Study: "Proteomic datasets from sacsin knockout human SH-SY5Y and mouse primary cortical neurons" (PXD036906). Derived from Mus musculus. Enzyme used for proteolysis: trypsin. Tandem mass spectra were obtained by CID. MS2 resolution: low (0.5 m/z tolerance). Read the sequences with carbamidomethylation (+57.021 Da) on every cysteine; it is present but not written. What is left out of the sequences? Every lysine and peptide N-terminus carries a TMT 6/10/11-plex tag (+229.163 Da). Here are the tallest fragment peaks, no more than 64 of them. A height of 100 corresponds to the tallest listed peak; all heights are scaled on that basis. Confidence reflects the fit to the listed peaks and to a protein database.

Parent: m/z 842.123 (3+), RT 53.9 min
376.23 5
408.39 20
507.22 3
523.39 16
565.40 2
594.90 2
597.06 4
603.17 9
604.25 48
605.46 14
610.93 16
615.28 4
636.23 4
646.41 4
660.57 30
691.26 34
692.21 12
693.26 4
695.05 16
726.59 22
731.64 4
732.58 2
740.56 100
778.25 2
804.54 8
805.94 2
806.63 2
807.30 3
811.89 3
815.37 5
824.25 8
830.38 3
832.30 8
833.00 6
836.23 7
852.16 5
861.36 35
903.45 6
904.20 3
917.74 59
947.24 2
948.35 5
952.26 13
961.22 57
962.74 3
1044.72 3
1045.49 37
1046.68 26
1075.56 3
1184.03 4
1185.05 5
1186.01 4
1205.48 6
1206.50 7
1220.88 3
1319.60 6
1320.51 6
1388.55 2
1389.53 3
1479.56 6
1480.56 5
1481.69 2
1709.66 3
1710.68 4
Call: KLDSTGCVCPSGLSPMK
Reliability: very high
Other contenders: nothing close
Calculated monoisotopic mass: 2523.3468 Da
Organism: Mus musculus
Fragment annotation:
376.23 5 y1
408.39 20 b3 2+
507.22 3 y2
523.39 16 y8 2+
565.40 2 n/a
594.90 2 n/a
597.06 4 n/a
603.17 9 y9 2+
604.25 48 y3
605.46 14 n/a
610.93 16 b7 2+
615.28 4 n/a
636.23 4 n/a
646.41 4 n/a
660.57 30 b8 2+
691.26 34 y4
692.21 12 y4 M+1
693.26 4 n/a
695.05 16 n/a
726.59 22 n/a
731.64 4 n/a
732.58 2 n/a
740.56 100 b9 2+
778.25 2 n/a
804.54 8 y5
805.94 2 n/a
806.63 2 n/a
807.30 3 n/a
811.89 3 y13 2+
815.37 5 b3
824.25 8 n/a
830.38 3 n/a
832.30 8 b11 2+
833.00 6 n/a
836.23 7 n/a
852.16 5 n/a
861.36 35 y6
903.45 6 n/a
904.20 3 n/a
917.74 59 b13 2+
947.24 2 n/a
948.35 5 y7
952.26 13 b14-H2O 2+ or b14-NH3 2+
961.22 57 b14 2+
962.74 3 n/a
1044.72 3 n/a
1045.49 37 y8
1046.68 26 y8 M+1
1075.56 3 n/a
1184.03 4 n/a
1185.05 5 n/a
1186.01 4 n/a
1205.48 6 y9
1206.50 7 n/a
1220.88 3 n/a
1319.60 6 b8
1320.51 6 b8 M+1
1388.55 2 n/a
1389.53 3 n/a
1479.56 6 b9
1480.56 5 b9 M+1
1481.69 2 n/a
1709.66 3 y14
1710.68 4 y14 M+1